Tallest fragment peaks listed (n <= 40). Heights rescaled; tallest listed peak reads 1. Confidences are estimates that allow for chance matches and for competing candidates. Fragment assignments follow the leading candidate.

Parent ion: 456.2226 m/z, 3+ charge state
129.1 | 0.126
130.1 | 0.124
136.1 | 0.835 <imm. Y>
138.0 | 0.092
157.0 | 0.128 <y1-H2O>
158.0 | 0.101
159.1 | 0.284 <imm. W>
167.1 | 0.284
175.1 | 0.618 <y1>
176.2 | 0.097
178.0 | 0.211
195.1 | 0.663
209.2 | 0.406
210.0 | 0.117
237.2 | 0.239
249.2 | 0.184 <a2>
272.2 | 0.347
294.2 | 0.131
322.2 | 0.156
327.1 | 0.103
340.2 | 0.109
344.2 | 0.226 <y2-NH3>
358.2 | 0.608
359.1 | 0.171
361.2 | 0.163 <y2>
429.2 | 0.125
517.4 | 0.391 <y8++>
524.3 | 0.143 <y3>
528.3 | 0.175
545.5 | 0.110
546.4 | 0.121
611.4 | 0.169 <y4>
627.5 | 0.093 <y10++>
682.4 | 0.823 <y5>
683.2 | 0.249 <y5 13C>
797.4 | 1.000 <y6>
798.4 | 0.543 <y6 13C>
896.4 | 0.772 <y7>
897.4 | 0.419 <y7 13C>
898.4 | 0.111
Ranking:
#1 IYGHVDASYWR [99%]
Mods: none
Elemental formula: C64H87N17O17
Calculated mass: 1365.6466 Da
Share of listed intensity explained: 60%
Backbone bonds with an ion: 9 of 10
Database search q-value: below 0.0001
Observed mass: 1365.646 Da

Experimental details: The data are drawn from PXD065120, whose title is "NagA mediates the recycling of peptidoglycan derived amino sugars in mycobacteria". Species sampled: Mycolicibacterium smegmatis. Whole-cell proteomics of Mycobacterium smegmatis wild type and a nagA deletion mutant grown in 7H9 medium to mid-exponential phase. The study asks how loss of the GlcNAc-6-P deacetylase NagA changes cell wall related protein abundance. Experimental condition: material: whole cells; medium: Middlebrook 7H9; time: mid-exponential phase (OD600 0.8); genotype: nagA deletion mutant. The digesting enzyme was trypsin. Spectra from Orbitrap Fusion. Fragment m/z values are accurate only to about 0.5.